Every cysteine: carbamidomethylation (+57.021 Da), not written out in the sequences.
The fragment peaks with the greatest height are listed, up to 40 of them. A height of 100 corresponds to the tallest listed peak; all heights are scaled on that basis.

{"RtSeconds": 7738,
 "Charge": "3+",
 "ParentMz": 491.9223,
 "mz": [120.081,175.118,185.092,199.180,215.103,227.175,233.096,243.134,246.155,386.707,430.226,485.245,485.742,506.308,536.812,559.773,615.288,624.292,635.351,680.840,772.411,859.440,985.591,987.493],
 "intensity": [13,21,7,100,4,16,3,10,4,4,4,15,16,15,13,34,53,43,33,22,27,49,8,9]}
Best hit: LLEMQSHEFLAR
Match confidence: firm
Also possible: none found
Elemental formula: C65H104N18O19S | Backbone bonds with an ion: 10 of 11 | Precursor neutral mass: 1472.745 Da | Residues whose order the peaks leave open: F9-L10
Peak assignments: 175.118 y1; 246.155 y2; 506.308 y4; 635.351 y5; 772.411 y6; 386.707 y6^2; 859.440 y7; 430.226 y7^2; 987.493 y8; 559.773 y9^2; 624.292 y10^2; 680.840 y11^2; 227.175 b2; 485.245 y8-H2O^2; 485.742 y8-NH3^2; 615.288 y10-H2O^2; 199.180 a2; 243.134 int(LE); 120.081 F immonium

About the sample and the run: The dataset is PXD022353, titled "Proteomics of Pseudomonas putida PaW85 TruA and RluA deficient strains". Organism(s): Pseudomonas putida KT2440. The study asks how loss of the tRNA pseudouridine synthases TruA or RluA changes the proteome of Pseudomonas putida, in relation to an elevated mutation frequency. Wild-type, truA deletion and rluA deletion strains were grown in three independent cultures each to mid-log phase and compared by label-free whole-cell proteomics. The sample: strain: PaW85 (KT2440 isogenic); material: whole cells; genotype: wild type; medium: M9 glucose + casamino acids; time: mid-log phase. Protease for the digest: trypsin. The mass spectrometer was LTQ Orbitrap XL.